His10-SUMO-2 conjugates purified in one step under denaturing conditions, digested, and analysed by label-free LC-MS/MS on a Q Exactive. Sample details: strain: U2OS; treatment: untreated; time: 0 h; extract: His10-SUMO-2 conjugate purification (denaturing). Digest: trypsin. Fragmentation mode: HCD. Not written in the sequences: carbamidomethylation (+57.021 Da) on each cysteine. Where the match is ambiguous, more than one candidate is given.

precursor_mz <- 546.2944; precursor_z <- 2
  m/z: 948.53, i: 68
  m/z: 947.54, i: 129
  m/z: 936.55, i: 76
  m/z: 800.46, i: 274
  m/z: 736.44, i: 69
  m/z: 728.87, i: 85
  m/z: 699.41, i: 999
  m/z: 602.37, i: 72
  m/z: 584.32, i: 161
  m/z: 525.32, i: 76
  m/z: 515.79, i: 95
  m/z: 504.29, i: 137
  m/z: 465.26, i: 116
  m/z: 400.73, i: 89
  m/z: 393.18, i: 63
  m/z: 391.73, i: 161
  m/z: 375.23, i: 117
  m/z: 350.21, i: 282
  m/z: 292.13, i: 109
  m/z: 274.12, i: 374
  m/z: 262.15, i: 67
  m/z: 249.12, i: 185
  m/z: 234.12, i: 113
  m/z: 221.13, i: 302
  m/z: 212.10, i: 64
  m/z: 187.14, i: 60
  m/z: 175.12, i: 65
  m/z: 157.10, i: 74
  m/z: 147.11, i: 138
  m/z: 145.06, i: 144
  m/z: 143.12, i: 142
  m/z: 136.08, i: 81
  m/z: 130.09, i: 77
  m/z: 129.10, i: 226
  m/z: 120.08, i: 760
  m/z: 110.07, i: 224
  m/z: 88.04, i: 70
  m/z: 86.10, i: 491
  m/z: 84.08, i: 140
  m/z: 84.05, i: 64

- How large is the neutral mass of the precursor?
  In daltons, 1090.574, from (m/z − 1.00728) × 2.

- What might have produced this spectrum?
  (carb)-TFTPNIISR [high]

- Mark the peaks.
  86.10	imm L/I
120.08	imm F
145.06	b1
175.12	y1
212.10	int. PN
221.13	int. FT-CO
249.12	int. FT
274.12	b2-H2O
292.13	b2
350.21	y6^2
375.23	y3
391.73	y7-H2O^2
393.18	b3
400.73	y7^2
465.26	y8-H2O^2
699.41	y6
800.46	y7
947.54	y8